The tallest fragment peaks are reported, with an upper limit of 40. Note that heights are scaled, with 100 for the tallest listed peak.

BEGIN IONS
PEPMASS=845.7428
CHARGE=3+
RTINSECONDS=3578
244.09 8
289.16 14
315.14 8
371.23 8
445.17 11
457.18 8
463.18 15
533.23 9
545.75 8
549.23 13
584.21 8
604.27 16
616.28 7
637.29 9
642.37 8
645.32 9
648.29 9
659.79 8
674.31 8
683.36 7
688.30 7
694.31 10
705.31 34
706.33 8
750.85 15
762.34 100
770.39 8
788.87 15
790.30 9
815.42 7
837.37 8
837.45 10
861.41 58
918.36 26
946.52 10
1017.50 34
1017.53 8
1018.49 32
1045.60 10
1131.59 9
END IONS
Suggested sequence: SGSTEPC(cam)AQLSISSIGVVGTAEDNR
Confidence in the match: 0.90
PTMs: carbamidomethylation on C7
Calculated mass: 2534.1919 Da
Precursor error: +5.8 ppm
Explained intensity: 49%
Backbone bonds with an ion: 9 of 24
Cleavage: one end was not made by the enzyme
Stretches of unproven order: S1-A8, L10-I15, G16-V17, E22-D23, N24-R25
Peak annotations: y2 at 289.16, y4 at 533.23, y5 at 604.27, y6 at 705.31, y7 at 762.34, b8 at 790.30, y8 at 861.41, b9 at 918.36, y10 at 1017.50

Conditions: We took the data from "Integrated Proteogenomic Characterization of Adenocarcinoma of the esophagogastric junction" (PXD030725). The sample was obtained from Homo sapiens. The sample: material: esophagogastric junction tissue. Digestion protease: trypsin. Which instrument? autoflex.